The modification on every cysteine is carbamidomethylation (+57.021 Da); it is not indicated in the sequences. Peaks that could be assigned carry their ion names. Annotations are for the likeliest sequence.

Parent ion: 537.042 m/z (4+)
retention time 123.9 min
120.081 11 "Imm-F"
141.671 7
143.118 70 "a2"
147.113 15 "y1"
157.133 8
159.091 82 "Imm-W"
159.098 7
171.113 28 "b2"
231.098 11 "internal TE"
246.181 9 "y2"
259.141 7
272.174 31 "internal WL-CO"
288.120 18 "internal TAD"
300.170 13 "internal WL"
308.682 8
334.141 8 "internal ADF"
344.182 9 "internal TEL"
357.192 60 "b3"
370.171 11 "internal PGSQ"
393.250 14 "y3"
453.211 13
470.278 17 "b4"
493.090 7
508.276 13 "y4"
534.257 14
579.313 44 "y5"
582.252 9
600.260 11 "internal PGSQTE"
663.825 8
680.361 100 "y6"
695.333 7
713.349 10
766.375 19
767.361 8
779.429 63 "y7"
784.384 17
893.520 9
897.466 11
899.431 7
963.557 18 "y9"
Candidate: AVWLPGSQTELAIVTADFVK - 0.90
Mods: none; Monoisotopic mass: 2144.1518 Da; Matched intensity: 79%; Bonds covered: 11 of 19; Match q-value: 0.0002; Order taken from the database: A1-V2, P5-L11, A12-I13

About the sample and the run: The sample was digested using trypsin. Spectra from Orbitrap Exploris 480, fragmentation method HCD.